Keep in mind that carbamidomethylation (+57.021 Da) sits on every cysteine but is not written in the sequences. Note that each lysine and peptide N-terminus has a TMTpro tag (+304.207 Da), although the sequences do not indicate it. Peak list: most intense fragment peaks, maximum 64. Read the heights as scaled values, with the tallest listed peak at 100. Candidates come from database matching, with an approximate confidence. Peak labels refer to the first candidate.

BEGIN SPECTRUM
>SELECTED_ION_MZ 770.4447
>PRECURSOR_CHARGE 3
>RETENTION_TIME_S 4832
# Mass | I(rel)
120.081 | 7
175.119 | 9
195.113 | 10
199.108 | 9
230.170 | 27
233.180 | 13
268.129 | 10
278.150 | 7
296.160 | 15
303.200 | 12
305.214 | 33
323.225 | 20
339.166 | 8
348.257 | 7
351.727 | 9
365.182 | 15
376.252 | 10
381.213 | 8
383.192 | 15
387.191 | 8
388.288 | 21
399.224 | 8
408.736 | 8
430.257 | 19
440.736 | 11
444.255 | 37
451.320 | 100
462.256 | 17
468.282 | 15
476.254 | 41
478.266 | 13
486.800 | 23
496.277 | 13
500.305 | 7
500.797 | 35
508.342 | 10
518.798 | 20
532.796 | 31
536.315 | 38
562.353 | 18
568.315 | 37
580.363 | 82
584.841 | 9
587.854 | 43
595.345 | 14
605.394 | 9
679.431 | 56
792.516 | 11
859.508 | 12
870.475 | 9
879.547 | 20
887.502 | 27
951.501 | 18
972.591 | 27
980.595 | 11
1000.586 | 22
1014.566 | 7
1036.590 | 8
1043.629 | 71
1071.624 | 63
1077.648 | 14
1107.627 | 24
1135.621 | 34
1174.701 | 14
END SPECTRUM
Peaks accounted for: 451.320 = y1+ +K, 580.363 = y2+ +E, 679.431 = y3+ +V, 792.516 = y4+ +L, 879.547 = y5+ +S, 980.595 = y6+ +T, 1077.648 = y7+ +P, 1174.701 = y8+ +P, 587.854 = y8++, 440.736 = b6++, 951.501 = b7+ +A, 476.254 = b7++, 532.796 = b8++ +I, 1135.621 = b9+ +A, 568.315 = b9++, 562.353 = y2-H2O+, 887.502 = b7-CH4SO+, 1000.586 = b8-CH4SO+, 1071.624 = b9-CH4SO+, 1107.627 = a9+, 278.150 = int PPT-H2O, 296.160 = int PPT, 383.192 = int PPTS, 399.224 = int PTSL, 496.277 = int PPTSL, 595.345 = int PPTSLV, 305.214 = intact tag
Potential peptides:
- RSM[+15.9949]GGAAIAPPTSLVEK: 99%
Elemental formula: C88[13C]14H175N23[15N]4O30S
Error: +2.3 ppm
Share of listed intensity explained: 57%
Bonds covered: 11 of 16
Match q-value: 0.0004
Source protein: Splicing factor 45 (Rbm17, Q8JZX4)
Residues: 168-184
Protein's organism: Mus musculus
Neutral mass: 2308.312 Da
Order not fixed by the main ion series: R1-A6

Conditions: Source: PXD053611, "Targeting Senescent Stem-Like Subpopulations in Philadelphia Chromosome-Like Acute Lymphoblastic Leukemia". Origin (species): Mus musculus. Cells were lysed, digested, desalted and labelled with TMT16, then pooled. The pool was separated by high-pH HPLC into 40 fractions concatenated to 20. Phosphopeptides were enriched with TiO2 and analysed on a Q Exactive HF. Experimental condition: run type: fraction series; material: leukemia cells from xenograft; health: CRLF2-rearranged Ph-like B-cell acute lymphoblastic leukemia; treatment: ruxolitinib in vivo; extract: TiO2 phosphopeptide enrichment; mixed channels: ruxolitinib 0, 3, 7, 28, 56 days in two xenograft models; fraction: 16. The peptides come from proteins digested with trypsin. Recorded with HCD fragmentation (instrument: Q Exactive HF).